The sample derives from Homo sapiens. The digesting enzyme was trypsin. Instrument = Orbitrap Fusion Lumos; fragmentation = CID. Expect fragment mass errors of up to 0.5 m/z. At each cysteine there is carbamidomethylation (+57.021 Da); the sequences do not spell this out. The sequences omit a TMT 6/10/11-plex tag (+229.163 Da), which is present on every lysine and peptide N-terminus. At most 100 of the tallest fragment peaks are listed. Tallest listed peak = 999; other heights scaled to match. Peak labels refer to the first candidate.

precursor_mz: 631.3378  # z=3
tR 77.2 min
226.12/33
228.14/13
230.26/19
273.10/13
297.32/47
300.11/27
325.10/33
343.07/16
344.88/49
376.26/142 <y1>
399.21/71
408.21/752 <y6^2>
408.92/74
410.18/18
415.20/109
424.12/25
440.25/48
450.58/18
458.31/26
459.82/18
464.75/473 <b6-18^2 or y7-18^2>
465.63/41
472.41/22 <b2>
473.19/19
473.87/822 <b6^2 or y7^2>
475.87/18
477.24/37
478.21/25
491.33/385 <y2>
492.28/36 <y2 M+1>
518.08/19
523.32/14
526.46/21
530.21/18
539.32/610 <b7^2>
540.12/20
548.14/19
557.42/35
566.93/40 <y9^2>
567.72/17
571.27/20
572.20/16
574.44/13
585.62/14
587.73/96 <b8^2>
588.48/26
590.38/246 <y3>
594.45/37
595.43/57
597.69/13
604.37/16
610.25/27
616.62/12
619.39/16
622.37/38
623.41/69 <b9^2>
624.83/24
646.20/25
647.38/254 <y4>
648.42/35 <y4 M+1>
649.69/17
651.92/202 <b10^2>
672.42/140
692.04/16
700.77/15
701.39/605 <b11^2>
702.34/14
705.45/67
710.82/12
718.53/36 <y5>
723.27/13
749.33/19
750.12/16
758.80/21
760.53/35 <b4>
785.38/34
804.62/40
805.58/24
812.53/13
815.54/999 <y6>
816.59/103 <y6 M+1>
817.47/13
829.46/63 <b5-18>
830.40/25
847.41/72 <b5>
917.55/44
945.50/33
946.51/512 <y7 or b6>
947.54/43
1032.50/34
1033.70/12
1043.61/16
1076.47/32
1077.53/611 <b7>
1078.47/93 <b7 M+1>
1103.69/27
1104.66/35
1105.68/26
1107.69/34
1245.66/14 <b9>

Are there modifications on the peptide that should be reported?
None.

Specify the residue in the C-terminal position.
K, that is, lysine.

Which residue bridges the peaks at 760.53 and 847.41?
Observed difference: 86.88. Matching residue: serine (S). Residue mass: 87.03.

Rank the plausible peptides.
ELCQSVMPAGVDK 0.99

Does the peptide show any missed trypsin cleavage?
None were missed.

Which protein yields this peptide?
Nuclear pore complex protein Nup205 (NUP205, Q92621), residues 1853 to 1865.

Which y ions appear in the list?
y1, y2, y3, y4, y5, y6 and y9.

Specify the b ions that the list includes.
b2, b4, b5, b7, b8, b9, b10 and b11.